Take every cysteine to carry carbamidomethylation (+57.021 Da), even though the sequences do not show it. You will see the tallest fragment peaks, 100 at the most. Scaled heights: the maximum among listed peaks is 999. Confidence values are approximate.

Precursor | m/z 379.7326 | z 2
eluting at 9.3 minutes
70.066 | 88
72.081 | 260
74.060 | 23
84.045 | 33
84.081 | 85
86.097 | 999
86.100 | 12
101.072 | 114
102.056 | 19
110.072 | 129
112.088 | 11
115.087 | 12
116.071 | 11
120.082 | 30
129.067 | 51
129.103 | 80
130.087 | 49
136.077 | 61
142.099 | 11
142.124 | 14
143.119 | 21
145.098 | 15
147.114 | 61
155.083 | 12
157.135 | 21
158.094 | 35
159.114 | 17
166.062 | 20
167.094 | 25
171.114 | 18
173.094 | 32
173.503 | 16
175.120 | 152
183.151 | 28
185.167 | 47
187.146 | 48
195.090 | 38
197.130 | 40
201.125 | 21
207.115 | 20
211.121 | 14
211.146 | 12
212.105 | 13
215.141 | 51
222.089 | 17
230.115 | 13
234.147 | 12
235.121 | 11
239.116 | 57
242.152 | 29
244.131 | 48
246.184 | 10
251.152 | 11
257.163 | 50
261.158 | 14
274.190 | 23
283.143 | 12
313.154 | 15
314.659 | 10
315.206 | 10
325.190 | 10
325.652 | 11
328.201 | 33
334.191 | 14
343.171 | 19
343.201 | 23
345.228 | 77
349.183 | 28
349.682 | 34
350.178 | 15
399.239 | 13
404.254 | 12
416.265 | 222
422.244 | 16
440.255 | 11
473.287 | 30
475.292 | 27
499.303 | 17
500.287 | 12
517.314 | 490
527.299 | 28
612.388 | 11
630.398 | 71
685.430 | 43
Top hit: GAITAAVR, probability 99%
Mods: none
Elemental formula: C32H59N11O10
Calculated mass: 757.4446 Da
Error: +7.9 ppm
Intensity explained: 67%
Bonds covered: 6 of 7
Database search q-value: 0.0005
From protein: Isopentenyl-diphosphate delta-isomerase (IDI1, P15496)
Location: 161-168
Neutral mass: 757.451 Da
Labelled peaks: 72.081 -> Imm-V, 74.060 -> Imm-T, 86.097 -> Imm-L/I, 101.072 -> a2, 112.088 -> Imm-R-NH3, 129.067 -> b2, 143.119 -> internal-AV-CO, 145.098 -> internal-TA-CO, 155.083 -> internal-TA-H2O, 158.094 -> y1-NH3, 171.114 -> internal-AV, 173.094 -> internal-TA, 175.120 -> y1, 187.146 -> internal-IT-CO, 197.130 -> internal-IT-H2O, 215.141 -> internal-IT, 242.152 -> b3, 244.131 -> internal-TAA, 257.163 -> y2-NH3, 274.190 -> y2, 315.206 -> a4, 325.190 -> b4-H2O, 328.201 -> y3-NH3, 343.201 -> b4, 345.228 -> y3, 399.239 -> y4-NH3, 416.265 -> y4, 499.303 -> y5-H2O, 500.287 -> y5-NH3, 517.314 -> y5, 612.388 -> y6-H2O, 630.398 -> y6

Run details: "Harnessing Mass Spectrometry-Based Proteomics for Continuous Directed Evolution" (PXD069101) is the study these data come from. The sample analysed here came from Saccharomyces cerevisiae. Conditions of this sample: method: nano C18 LC, Orbitrap Fusion DDA, label-free. Digestion: trypsin. Fragmentation mode: HCD.